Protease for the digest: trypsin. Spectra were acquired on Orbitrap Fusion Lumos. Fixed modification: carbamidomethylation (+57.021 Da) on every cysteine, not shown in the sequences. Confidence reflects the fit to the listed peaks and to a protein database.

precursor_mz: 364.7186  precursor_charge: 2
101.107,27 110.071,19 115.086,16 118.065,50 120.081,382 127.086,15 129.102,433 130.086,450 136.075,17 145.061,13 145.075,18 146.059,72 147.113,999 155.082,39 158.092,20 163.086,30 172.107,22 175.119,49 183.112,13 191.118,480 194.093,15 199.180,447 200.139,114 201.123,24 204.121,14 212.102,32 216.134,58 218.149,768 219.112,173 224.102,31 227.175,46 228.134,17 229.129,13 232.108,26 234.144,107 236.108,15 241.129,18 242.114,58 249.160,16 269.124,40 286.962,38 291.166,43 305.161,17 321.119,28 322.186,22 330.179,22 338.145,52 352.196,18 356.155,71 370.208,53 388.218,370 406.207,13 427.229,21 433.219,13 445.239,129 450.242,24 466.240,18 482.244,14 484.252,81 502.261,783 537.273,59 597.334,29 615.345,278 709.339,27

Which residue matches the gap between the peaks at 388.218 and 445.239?
The step is 57.021; glycine (G) has residue mass 57.021 and matches it.

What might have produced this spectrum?
LLGGPGSK
ID confidence: 99%

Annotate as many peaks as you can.
immonium K 101.107
internal GP-CO 127.086
y1-H2O 129.102
y1-NH3 130.086
internal GS 145.061
y1 147.113
internal GP 155.082
a2 199.180
internal GGP 212.102
y2-H2O 216.134
internal PGS-H2O 224.102
b2 227.175
internal LGG 228.134
y2 234.144
internal PGS 242.114
internal GGPG 269.124
y3 291.166
y4-H2O 370.208
y4 388.218
y5-H2O 427.229
y5 445.239
y6-H2O 484.252
y6 502.261
y7-H2O 597.334
y7 615.345

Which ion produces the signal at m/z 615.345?
That peak, m/z 615.345, is y7: the last 7 residues (LGGPGSK), charge 1+.

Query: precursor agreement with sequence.
The expected m/z is 364.7187, making the error -0.3 ppm.

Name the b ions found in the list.
b2.

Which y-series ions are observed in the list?
y1, y2, y3, y4, y5, y6 and y7.